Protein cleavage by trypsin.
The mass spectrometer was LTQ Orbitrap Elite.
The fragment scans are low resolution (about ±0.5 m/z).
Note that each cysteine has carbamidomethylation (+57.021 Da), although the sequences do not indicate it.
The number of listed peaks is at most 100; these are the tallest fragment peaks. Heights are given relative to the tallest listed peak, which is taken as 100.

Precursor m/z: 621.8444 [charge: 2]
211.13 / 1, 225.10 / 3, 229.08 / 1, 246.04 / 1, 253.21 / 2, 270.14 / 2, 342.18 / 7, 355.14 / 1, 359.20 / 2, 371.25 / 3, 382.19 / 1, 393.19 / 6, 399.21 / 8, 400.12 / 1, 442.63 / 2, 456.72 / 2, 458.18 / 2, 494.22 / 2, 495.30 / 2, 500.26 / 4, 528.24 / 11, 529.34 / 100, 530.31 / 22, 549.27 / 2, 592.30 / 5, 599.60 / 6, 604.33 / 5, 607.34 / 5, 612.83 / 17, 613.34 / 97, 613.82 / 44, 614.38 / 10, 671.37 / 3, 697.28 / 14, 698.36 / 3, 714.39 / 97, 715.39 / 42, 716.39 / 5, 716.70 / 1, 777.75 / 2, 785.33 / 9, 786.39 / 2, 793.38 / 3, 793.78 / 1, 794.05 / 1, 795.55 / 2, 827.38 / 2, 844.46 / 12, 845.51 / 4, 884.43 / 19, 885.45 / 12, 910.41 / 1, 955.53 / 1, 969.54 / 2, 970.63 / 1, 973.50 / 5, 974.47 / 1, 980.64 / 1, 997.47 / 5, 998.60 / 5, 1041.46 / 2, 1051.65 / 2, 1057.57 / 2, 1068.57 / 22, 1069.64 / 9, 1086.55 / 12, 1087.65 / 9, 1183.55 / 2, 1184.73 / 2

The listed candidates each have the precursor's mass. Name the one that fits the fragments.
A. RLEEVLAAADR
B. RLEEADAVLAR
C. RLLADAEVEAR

Choose B, RLEEADAVLAR.

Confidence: 0.99
Fragment assignments: 342.18 (y3-17) | 359.20 (y3) | 371.25 (a3) | 393.19 (b7(2+)) | 399.21 (b3) | 400.12 (b3+i) | 500.26 (a4) | 528.24 (b4) | 529.34 (y5) | 530.31 (y5+i) | 612.83 (parent-18(2+)) | 613.82 (parent-17(2+)) | 697.28 (b6-17) | 714.39 (b6) | 715.39 (y7) | 716.39 (y7+i) | 785.33 (b7) | 786.39 (b7+i) | 827.38 (y8-17) | 844.46 (y8) | 845.51 (y8+i) | 884.43 (b8) | 885.45 (b8+i) | 973.50 (y9) | 974.47 (y9+i) | 997.47 (b9) | 1068.57 (b10) | 1069.64 (b10+i) | 1086.55 (y10) | 1087.65 (y10+i)